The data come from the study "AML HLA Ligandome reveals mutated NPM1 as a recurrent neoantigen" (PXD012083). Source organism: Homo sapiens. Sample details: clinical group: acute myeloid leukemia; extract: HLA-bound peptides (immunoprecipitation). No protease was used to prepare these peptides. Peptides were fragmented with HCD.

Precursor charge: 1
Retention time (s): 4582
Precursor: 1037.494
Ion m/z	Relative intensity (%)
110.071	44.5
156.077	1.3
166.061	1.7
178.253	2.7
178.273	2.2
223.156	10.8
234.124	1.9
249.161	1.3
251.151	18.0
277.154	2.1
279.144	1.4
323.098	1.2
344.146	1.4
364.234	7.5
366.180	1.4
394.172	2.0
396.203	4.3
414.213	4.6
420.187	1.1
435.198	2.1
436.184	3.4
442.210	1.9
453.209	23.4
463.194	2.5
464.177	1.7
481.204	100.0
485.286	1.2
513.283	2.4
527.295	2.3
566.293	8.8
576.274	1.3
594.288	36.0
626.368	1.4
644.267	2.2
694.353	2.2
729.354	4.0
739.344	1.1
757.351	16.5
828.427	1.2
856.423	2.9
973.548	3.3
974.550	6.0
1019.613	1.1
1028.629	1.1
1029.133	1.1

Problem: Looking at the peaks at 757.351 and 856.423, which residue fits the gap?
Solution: The difference is 99.072, which corresponds to valine (V), residue mass 99.068.

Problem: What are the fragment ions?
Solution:
y(5): 694.353
b(3): 344.146
b(4): 481.204
b(5): 594.288
b(6): 757.351
b(7): 856.423
b(4)-H2O: 463.194
b(5)-H2O: 576.274
b(6)-H2O: 739.344
a(4): 453.209
a(5): 566.293
a(6): 729.354
a(7): 828.427
int. IH-CO: 223.156
int. IY-CO: 249.161
int. IH: 251.151
int. IY: 277.154
int. IHI: 364.234
int. DIH: 366.180
int. HIY: 414.213
int. HIYV: 513.283
int. IHIY: 527.295
H immonium: 110.071

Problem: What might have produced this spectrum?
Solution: DDIHIYVY
Chance of being right: 0.99

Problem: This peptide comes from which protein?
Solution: Spindlin-4 (SPIN4, Q56A73), residues 236 to 243.

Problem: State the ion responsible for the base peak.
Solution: You are looking at b(4) at m/z 481.204, which corresponds to the first 4 residues (DDIH), charge 1+.

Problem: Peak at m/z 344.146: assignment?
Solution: m/z 344.146 is identified as b(3), representing the first 3 residues (DDI), charge 1+.

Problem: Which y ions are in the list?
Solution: y5.